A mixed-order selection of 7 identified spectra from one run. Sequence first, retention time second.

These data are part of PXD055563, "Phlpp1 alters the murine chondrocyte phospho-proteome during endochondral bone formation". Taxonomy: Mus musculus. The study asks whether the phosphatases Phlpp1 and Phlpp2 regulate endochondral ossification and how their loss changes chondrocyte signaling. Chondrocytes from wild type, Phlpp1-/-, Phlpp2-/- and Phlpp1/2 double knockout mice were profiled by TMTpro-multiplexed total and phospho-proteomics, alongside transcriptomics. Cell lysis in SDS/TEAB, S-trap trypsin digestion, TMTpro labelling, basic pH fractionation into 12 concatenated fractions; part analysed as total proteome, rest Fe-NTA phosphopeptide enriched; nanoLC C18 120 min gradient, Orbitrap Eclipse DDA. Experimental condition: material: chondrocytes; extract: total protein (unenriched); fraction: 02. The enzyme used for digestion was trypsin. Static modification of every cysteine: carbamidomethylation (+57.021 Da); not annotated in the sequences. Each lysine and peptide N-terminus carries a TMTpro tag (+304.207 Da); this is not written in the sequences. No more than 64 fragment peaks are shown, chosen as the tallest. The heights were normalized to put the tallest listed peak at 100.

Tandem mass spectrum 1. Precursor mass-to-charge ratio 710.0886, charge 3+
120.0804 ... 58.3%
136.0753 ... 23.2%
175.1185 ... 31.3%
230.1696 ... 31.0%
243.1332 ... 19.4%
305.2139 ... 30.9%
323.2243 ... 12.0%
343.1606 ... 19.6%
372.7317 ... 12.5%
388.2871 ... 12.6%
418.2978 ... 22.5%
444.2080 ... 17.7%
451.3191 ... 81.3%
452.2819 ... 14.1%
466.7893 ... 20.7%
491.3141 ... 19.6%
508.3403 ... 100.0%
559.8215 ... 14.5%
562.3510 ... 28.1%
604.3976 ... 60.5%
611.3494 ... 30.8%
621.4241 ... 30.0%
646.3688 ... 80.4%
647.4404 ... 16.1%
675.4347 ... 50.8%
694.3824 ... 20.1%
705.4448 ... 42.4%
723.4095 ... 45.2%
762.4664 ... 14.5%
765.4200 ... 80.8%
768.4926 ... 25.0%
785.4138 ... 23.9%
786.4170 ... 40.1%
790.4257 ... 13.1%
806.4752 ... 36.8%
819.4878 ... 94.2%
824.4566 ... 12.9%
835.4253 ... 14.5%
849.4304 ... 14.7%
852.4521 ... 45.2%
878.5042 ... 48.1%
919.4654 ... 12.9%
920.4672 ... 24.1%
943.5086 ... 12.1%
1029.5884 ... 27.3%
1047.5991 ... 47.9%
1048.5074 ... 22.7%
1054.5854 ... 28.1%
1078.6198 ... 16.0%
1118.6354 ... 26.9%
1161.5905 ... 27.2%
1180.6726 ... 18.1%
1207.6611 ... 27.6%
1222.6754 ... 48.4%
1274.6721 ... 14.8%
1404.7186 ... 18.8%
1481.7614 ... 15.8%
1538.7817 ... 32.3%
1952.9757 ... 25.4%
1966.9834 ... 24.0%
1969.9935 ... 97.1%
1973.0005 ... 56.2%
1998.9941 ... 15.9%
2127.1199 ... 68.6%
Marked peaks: {"451.32": "y1", "508.34": "y2", "621.42": "y3", "768.49": "y4", "491.31": "b2", "604.40": "b3", "705.44": "b4", "762.47": "b5", "819.49": "b6", "1047.60": "b8", "1118.64": "b9", "1029.59": "b8-H2O", "343.16": "internal-GGLD", "120.08": "F immonium", "305.21": "tag ion"}
What it could be:
1) SVLTGGLDALEFIGK - almost certain
Probably co-isolated: RFDEILEASDGIMVAR/3 at m/z 709.38, with y1 175.12, y6 646.37, b3 723.41, b4 852.45, y9 919.47, y10 1048.51, b6 1078.62, y11 1161.59, b7 1207.66, y12 1274.67
RT: 127.0 min

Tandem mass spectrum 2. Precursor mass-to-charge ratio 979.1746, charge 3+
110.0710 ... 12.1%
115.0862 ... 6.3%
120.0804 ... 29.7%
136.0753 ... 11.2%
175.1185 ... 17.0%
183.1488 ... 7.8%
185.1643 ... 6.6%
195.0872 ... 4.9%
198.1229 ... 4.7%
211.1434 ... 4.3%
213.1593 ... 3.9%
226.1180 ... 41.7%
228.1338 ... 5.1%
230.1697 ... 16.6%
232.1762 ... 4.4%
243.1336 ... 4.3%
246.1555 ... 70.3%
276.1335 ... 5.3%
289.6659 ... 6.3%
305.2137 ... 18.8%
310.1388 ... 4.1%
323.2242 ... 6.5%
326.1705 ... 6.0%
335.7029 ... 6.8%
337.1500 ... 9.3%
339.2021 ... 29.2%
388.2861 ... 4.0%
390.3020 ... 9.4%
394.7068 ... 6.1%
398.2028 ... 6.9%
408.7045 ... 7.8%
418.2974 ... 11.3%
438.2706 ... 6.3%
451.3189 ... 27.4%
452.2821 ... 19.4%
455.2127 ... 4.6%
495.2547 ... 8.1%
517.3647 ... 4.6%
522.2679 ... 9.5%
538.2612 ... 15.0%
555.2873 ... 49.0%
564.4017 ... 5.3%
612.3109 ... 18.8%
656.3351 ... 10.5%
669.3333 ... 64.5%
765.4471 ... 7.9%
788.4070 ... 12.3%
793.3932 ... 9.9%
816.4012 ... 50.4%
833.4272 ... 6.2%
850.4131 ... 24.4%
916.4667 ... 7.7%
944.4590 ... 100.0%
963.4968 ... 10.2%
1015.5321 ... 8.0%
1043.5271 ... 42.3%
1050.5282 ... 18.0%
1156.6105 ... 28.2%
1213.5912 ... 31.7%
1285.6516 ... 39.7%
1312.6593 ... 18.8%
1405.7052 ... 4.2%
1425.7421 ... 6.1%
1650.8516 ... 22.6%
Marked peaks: {"175.12": "y1", "246.16": "y2", "555.29": "y5", "656.34": "y6", "793.39": "y7", "850.41": "y8", "963.50": "y9", "1050.53": "y10", "1213.59": "y11", "1312.66": "y12", "1425.74": "y13", "1650.85": "y15", "452.28": "b1", "612.31": "b2", "669.33": "b3", "816.40": "b4", "944.46": "b5", "1043.53": "b6", "1156.61": "b7", "1285.65": "b8", "538.26": "y5-NH3", "788.41": "a4", "916.47": "a5", "1015.53": "a6", "185.16": "internal-VL-CO", "195.09": "internal-GH", "198.12": "internal-PQ-CO", "213.16": "internal-VL", "226.12": "internal-PQ", "228.13": "internal-QV", "243.13": "internal-LE", "276.13": "internal-FQ", "310.14": "internal-PPD", "339.20": "internal-PQL", "438.27": "internal-PQLV", "110.07": "H immonium", "120.08": "F immonium", "136.08": "Y immonium", "305.21": "tag ion"}
What it could be:
1) FCGFQVLEPQLVYSIGHTPPDAR - almost certain
RT: 113.5 min

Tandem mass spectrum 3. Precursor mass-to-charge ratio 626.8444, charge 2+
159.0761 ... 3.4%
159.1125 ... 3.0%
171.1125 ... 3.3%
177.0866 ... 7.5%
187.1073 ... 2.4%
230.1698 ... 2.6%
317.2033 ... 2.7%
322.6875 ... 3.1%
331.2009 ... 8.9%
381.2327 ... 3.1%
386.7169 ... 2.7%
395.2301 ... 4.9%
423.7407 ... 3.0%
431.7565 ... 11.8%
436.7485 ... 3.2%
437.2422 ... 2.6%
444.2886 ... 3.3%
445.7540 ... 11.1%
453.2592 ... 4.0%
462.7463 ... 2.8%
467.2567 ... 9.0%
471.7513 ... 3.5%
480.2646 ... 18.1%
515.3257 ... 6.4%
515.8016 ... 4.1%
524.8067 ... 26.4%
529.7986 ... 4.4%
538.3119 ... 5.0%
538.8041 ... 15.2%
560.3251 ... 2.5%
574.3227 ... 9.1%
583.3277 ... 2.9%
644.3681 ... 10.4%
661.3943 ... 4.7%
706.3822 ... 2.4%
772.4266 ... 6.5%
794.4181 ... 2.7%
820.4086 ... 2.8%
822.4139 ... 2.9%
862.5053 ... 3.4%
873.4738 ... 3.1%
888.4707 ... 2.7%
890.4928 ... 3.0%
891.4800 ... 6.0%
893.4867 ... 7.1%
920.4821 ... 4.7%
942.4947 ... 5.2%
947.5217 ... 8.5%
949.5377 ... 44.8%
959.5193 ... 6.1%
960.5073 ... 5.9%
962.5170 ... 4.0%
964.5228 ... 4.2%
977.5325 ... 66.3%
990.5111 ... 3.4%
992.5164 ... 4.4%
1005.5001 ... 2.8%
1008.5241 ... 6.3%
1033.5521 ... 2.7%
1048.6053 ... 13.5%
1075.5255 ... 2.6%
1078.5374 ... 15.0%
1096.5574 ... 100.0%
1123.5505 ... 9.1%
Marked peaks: {"177.09": "y2", "661.39": "b3", "395.23": "b4++", "890.49": "b5", "445.75": "b5++", "977.53": "b6", "538.80": "b7++", "574.32": "b8++", "159.08": "y2-H2O", "515.33": "b2-NH3", "644.37": "b3-NH3", "772.43": "b4-NH3", "386.72": "b4-NH3++", "873.47": "b5-NH3", "436.75": "b5-H2O++", "437.24": "b5-NH3++", "959.52": "b6-H2O", "960.51": "b6-NH3", "480.26": "b6-H2O++", "529.80": "b7-H2O++", "862.51": "a5", "949.54": "a6"}
What it could be:
1) RAEQTSVAS - almost certain
RT: 23.9 min

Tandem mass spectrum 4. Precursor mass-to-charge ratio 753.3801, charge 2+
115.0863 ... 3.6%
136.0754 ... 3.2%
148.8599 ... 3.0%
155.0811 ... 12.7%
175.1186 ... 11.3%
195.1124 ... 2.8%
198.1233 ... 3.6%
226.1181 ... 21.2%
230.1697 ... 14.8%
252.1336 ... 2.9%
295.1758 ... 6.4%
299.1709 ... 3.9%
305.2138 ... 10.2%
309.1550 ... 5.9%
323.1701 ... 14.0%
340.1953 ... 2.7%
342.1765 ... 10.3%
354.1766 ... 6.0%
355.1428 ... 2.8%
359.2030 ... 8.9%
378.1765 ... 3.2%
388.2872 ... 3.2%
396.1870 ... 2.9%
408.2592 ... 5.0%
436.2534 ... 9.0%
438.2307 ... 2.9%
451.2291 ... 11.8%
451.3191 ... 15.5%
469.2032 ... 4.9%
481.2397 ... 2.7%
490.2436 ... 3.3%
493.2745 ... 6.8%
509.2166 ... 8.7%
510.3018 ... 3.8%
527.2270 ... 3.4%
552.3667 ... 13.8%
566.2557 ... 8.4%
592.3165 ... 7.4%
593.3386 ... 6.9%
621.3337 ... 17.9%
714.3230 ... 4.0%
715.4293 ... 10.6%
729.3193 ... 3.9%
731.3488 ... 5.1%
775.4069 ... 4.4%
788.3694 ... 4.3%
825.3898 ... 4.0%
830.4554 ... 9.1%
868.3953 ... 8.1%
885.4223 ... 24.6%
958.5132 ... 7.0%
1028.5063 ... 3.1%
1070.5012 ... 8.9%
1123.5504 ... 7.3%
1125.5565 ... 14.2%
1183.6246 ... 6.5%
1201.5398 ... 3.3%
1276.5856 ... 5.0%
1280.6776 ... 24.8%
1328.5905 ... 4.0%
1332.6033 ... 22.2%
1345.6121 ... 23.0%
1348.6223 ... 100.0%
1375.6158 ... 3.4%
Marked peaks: {"175.12": "y1", "359.20": "y3", "490.24": "y4", "731.35": "y7", "788.37": "y8", "885.42": "y9", "1070.50": "y11", "436.25": "b1", "493.27": "b2", "621.33": "b3", "775.41": "b5", "342.18": "y3-NH3", "714.32": "y7-NH3", "868.40": "y9-NH3", "408.26": "a1", "593.34": "a3", "252.13": "internal-PGP", "309.16": "internal-PGPG", "396.19": "internal-PGPGS", "527.23": "internal-PGPGSM", "305.21": "tag ion"}
What it could be:
1) MGQPGPGSMPSR - almost certain
RT: 48.9 min

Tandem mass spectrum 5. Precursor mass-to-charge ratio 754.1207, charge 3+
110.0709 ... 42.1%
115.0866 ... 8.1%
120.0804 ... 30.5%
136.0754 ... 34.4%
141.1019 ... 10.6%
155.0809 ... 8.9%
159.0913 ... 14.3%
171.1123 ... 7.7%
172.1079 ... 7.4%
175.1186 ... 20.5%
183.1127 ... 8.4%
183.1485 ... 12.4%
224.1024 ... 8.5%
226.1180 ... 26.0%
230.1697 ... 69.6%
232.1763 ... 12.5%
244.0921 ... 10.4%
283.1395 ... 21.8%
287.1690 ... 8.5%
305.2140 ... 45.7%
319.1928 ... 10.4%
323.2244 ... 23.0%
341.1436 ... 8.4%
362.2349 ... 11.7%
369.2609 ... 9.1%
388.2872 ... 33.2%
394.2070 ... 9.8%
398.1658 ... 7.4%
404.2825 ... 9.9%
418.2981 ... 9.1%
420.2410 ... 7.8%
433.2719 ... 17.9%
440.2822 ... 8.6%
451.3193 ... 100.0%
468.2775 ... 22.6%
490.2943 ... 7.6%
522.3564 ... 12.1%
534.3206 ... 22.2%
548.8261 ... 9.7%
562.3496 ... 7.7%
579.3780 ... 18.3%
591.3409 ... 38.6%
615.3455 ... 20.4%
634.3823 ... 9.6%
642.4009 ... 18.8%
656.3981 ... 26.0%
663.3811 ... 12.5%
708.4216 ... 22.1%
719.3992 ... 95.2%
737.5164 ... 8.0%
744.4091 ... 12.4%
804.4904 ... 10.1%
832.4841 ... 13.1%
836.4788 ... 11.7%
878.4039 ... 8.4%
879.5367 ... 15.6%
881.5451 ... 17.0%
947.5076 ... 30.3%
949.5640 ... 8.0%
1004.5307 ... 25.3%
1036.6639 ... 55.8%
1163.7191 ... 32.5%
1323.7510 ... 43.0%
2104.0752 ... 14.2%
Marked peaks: {"451.32": "y1", "579.38": "y2", "708.42": "y3", "836.48": "y4", "949.56": "y5", "737.52": "b1", "369.26": "b1++", "1036.66": "b4", "656.40": "b6++", "562.35": "y2-NH3", "832.48": "b9-H2O++", "120.08": "F immonium", "305.21": "tag ion"}
What it could be:
1) KLADQFLQEQK - almost certain
RT: 82.1 min

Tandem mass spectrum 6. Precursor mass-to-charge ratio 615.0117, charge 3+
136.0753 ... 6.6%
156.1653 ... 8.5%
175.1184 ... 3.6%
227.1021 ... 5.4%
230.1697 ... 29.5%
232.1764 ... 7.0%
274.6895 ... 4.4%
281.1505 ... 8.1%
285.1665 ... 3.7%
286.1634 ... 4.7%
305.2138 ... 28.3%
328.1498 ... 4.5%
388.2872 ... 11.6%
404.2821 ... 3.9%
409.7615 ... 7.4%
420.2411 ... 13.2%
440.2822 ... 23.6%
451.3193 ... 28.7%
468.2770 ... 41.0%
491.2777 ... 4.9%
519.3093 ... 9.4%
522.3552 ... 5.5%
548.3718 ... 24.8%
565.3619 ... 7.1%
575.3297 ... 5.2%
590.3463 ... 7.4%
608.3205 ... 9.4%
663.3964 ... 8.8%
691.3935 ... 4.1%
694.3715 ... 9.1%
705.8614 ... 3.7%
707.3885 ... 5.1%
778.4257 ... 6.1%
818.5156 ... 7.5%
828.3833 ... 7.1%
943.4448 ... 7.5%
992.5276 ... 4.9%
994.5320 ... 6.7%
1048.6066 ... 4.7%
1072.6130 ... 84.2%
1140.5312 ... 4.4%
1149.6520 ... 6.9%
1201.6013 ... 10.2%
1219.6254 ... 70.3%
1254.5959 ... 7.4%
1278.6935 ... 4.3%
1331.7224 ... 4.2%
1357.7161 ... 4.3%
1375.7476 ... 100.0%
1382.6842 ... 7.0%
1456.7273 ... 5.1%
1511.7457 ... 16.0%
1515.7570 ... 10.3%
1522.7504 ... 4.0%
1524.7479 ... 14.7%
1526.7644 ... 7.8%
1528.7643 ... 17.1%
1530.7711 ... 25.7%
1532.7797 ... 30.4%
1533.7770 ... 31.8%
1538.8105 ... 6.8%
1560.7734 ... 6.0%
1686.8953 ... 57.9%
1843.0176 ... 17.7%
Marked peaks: {"451.32": "y1", "548.37": "y2", "274.69": "y2++", "818.52": "y5", "409.76": "y5++", "1048.61": "y7", "1149.65": "y8", "575.33": "y8++", "1278.69": "y9", "1375.75": "y10", "468.28": "b1", "694.37": "b3", "440.28": "a1", "1843.02": "precursor", "328.15": "internal-PET", "136.08": "Y immonium", "305.21": "tag ion"}
What it could be:
1) YPETTEGGRPK - almost certain
RT: 42.8 min

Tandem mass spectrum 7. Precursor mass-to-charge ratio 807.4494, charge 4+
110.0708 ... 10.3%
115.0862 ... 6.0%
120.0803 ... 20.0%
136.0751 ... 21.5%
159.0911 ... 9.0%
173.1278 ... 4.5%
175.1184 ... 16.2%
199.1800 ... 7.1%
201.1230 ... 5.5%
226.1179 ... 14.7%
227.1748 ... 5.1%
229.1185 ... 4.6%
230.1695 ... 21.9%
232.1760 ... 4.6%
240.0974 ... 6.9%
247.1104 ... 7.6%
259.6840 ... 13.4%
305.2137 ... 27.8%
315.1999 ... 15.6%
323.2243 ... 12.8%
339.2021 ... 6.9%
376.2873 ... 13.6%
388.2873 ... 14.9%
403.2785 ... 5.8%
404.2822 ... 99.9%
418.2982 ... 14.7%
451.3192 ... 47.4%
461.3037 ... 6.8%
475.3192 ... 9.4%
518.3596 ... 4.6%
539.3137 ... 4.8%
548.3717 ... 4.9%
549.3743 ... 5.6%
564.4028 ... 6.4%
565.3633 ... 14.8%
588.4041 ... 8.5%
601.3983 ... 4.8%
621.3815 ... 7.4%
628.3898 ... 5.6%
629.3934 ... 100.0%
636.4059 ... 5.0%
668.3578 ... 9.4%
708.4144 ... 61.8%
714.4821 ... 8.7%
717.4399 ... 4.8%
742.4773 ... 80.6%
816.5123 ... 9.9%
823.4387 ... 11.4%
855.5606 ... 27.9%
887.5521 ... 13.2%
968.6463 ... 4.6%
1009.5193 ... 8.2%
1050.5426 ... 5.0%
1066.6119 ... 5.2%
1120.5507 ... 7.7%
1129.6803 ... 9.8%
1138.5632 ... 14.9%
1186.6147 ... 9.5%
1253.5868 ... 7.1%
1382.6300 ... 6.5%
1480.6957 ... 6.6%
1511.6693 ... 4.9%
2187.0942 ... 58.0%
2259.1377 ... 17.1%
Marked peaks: {"175.12": "y1", "621.38": "y5", "708.41": "y6", "823.44": "y7", "1009.52": "y8", "1138.56": "y9", "1253.59": "y10", "1382.63": "y11", "1511.67": "y12", "2259.14": "y16", "1186.61": "y17++", "404.28": "b1", "629.39": "b3", "742.48": "b4", "855.56": "b5", "968.65": "b6", "1120.55": "y9-H2O", "376.29": "a1", "601.40": "a3", "714.48": "a4", "199.18": "internal-LL-CO", "226.12": "internal-PQ", "227.17": "internal-LL", "339.20": "internal-PQL", "636.41": "internal-PQLLIA", "1050.54": "internal-PFKEED", "110.07": "H immonium", "120.08": "F immonium", "159.09": "W immonium", "305.21": "tag ion"}
What it could be:
1) VPQLLIAPFKEEDEWDSPHIVR - almost certain
RT: 111.5 min